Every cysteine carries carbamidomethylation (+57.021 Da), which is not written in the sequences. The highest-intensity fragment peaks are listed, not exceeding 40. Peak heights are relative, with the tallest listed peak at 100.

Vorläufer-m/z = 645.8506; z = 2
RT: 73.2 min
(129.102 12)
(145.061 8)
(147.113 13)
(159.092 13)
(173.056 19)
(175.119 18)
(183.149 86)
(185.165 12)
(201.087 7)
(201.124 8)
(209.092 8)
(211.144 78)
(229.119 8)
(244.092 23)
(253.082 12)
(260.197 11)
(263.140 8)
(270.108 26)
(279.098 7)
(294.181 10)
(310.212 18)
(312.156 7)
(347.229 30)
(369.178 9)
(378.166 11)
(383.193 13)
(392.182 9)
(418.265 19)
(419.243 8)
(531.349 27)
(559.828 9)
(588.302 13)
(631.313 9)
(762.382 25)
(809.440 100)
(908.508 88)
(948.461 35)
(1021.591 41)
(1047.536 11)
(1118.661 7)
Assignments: 809.44 y(7)+; 908.51 y(8)+; 183.15 internal-PL-CO; 211.14 internal-PL; 1021.59 y(9)+; 347.23 y(3)+; 531.35 y(5)+; 270.11 b(2)+; 173.06 b(1)+; 418.27 y(4)+; 310.21 internal-PLV; 383.19 b(3)+; 588.30 internal-PLVYD; 147.11 y(1)+; 129.10 y(1)-H2O+; 378.17 internal-VYD; 260.20 y(2)+; 559.83 y(10)++; 392.18 internal-YDL; 201.12 internal-SL; 145.06 a(1)+; 229.12 internal-DL; 263.14 internal-VY; 279.10 internal-YD
Top hit: [Carbamyl]-EPLVYDLASLK 0.99
Mods: carbamylation on the N-terminus
Chemical formula: C59H95N13O19
Bond coverage: 9 of 10
Species: Homo sapiens
Precursor neutral mass: 1289.687 Da

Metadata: Biological source: Homo sapiens. Sample conditions: clinical group: histologically normal; time: adult; material: monocytes; extract: basic reversed-phase peptide fractionation; method: basic reversed-phase fractionation, LTQ Orbitrap Elite; fraction: 12. The digesting enzyme was trypsin. Fragmentation technique: HCD.